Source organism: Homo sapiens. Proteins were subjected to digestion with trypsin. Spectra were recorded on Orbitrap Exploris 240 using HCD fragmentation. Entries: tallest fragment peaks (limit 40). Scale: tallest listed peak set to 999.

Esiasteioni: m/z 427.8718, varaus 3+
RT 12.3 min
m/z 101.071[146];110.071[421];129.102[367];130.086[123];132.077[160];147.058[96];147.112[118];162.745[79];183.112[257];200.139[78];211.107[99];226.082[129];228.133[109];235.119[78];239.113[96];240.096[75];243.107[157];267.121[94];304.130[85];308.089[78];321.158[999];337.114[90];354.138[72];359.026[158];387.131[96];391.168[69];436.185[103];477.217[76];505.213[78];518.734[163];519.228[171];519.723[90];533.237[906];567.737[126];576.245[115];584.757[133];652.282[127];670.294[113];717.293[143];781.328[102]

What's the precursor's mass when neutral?
1280.594 Da, the result of (m/z minus 1.00728) times 3.

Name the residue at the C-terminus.
Lysine, K.

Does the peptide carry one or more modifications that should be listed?
Yes. What should be reported: propionamide on C9.

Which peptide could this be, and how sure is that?
LNQQQHPDC[Propionamide]K 0.90

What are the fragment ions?
101.071  Q immonium
110.071  H immonium
129.102  y1-H2O
130.086  y1-NH3
147.112  y1
200.139  a2
211.107  b2-NH3
228.133  b2
235.119  HP internal
243.107  NQ internal
267.121  y4^2
304.130  y2-NH3
321.158  y2
387.131  PDC[Propionamide] internal
391.168  y6-NH3^2
436.185  y3
518.734  y8-H2O^2
519.228  y8-NH3^2
533.237  y4
576.245  y9-NH3^2
584.757  y9^2
652.282  y5-H2O
670.294  y5
781.328  y6-NH3

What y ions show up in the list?
y1, y2, y3, y4, y5 and y9.